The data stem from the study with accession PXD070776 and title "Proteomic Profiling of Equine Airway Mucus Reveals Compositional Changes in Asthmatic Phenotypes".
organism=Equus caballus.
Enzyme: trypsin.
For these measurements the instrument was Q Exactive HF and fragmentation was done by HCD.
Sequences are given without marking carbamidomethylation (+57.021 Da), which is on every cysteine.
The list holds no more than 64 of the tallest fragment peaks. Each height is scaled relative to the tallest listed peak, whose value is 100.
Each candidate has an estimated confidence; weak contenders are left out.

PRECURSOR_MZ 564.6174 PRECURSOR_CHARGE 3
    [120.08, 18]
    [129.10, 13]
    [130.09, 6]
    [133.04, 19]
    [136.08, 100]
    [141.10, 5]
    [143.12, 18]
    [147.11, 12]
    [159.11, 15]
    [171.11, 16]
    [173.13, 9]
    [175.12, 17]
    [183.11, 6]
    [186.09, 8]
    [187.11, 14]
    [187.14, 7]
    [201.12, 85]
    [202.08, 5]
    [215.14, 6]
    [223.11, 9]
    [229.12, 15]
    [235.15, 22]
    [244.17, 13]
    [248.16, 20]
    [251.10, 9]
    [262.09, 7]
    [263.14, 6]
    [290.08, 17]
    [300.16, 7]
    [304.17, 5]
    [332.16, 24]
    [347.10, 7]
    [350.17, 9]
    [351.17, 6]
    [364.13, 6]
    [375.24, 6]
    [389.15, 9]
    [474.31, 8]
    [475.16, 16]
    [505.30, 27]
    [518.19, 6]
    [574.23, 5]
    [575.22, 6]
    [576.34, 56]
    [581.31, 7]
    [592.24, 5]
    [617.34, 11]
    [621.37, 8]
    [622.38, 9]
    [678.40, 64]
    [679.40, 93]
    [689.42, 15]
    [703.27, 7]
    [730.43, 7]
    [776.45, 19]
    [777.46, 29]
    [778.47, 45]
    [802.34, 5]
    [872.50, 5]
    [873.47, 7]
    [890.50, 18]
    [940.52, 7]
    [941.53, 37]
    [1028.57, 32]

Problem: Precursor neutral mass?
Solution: Applying (m/z − 1.00728) × 3 yields 1690.830 Da.

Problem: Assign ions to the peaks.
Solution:
ion	m/z
y1 +K	147.11
y2 +T	248.16
y5 +GSI	505.30
y6 +A	576.34
y7 +L	689.42
y8 +S	776.45
y9 +N	890.50
b2 +DI	229.12
b3 +C	389.15
b4 +E	518.19
b5 +G	575.22
b6 +Q	703.27
b7 +V	802.34
y1-H2O	129.10
y1-NH3	130.09
y9-NH3	873.47
a2	201.12
internal CEG	347.10
internal CEGQ	475.16
imm(C(cam))	133.04

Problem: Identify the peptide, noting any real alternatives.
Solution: DICEGQVNSLAGSITK
Probability: 99%
Further peaks fit a co-eluting peptide: VSYVGFVTVR (2+, m/z 563.82): y1 175.12, b2 187.11, b3 350.17, y3 375.24, y4 474.31, y5 621.37, y6 678.40, y7 777.46, y8 940.52